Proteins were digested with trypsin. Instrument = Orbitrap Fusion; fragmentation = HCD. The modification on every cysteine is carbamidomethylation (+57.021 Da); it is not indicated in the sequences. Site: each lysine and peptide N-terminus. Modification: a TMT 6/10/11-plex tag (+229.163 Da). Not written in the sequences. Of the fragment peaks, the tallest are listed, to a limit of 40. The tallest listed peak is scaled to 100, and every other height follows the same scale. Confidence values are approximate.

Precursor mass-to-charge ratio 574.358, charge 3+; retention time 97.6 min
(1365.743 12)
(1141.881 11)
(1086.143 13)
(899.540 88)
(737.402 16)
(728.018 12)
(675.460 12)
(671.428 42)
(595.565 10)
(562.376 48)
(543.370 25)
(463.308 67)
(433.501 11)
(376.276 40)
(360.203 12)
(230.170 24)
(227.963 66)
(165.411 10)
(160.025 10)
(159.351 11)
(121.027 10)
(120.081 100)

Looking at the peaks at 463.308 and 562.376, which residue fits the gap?
Measured gap 99.068 versus residue mass 99.068: a match to valine (V).

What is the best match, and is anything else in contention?
  VITAGLDFLVSK - 0.99

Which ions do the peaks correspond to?
imm(F) at 120.081 | tag ion at 230.170 | y1 at 376.276 | y2 at 463.308 | b3 at 543.370 | y3 at 562.376 | b5 at 671.428 | y4 at 675.460 | b7 at 899.540